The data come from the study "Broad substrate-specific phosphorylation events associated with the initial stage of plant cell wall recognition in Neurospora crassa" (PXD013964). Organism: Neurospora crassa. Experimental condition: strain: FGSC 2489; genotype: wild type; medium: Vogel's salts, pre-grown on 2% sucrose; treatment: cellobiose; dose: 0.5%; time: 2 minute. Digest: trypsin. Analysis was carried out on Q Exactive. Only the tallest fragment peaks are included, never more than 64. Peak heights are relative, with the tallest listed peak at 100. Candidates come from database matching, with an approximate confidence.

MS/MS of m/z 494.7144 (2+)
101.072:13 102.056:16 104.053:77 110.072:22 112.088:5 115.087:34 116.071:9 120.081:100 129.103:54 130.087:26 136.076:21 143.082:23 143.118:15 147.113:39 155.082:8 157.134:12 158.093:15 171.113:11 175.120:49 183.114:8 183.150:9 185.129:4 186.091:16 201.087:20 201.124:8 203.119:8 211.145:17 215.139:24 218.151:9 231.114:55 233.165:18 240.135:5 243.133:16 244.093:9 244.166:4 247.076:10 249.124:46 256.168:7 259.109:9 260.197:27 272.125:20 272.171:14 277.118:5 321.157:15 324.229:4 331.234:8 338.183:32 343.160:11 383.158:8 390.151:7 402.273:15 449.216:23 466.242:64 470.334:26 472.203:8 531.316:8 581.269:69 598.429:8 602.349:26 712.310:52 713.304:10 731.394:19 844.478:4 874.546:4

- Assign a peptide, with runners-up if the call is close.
  EFMDQYR
Est. probability: 0.99
Other possibilities: -

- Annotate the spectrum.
  101.07 [imm(Q)], 102.06 [a1], 104.05 [imm(M)], 112.09 [imm(R-NH3)], 120.08 [imm(F)], 136.08 [imm(Y)], 158.09 [y1-NH3], 175.12 [y1], 244.09 [internal-DQ], 247.08 [internal-MD], 249.12 [a2], 259.11 [b2-H2O], 277.12 [b2], 321.16 [y2-NH3], 338.18 [y2], 390.15 [b3-H2O], 449.22 [y3-NH3], 466.24 [y3], 581.27 [y4], 712.31 [y5]

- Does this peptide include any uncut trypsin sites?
  No.

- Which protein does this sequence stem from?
  Glutamate pyruvate transaminase (ala, Q7RZ96), residues 560 to 566.